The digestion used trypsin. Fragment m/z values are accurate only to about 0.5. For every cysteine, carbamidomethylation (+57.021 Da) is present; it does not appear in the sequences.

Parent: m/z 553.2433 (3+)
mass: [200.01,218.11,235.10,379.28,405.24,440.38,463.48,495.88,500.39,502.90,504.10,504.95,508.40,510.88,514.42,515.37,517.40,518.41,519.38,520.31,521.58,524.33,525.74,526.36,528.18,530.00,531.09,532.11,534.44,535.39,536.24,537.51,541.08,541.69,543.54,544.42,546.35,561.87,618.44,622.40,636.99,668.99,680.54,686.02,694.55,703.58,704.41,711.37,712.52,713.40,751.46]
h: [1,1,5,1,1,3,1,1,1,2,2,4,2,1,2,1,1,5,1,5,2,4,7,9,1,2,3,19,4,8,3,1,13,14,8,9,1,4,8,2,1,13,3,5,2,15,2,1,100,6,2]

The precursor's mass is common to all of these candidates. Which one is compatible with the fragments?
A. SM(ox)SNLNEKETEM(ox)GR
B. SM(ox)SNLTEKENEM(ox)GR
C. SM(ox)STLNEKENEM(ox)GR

C

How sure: 99%
Peak assignments:
m/z 712.52: y12++
m/z 703.58: y12-H2O++
m/z 668.99: y11++
m/z 618.44: y10++
m/z 235.10: b2+
m/z 504.95: y8++
m/z 561.87: y9++